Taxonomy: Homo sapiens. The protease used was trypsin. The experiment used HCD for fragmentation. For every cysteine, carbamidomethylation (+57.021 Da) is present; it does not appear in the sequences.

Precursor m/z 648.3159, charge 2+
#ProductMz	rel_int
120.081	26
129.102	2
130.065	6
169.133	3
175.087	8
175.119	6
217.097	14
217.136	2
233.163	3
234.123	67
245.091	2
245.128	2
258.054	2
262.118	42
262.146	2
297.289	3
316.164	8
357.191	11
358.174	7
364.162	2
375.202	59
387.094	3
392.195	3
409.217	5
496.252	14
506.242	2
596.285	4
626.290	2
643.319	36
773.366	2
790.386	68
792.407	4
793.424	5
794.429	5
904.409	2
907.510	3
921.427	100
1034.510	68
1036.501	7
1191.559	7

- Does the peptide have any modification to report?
  No, none.

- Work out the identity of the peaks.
  175.119	y1
409.217	y3
496.252	y4
643.319	y5
790.386	y6
921.427	y7
1034.510	y8
262.118	b2
375.202	b3
506.242	b4
392.195	y3-NH3
626.290	y5-NH3
773.366	y6-NH3
904.409	y7-NH3
245.091	b2-NH3
357.191	b3-H2O
358.174	b3-NH3
234.123	a2
120.081	immonium F

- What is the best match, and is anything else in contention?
  1. NFLMFFSFSR (prob. 99%)

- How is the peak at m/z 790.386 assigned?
  Ion: y6. m/z: 790.386. Corresponds to the last 6 residues (FFSFSR), charge 1+.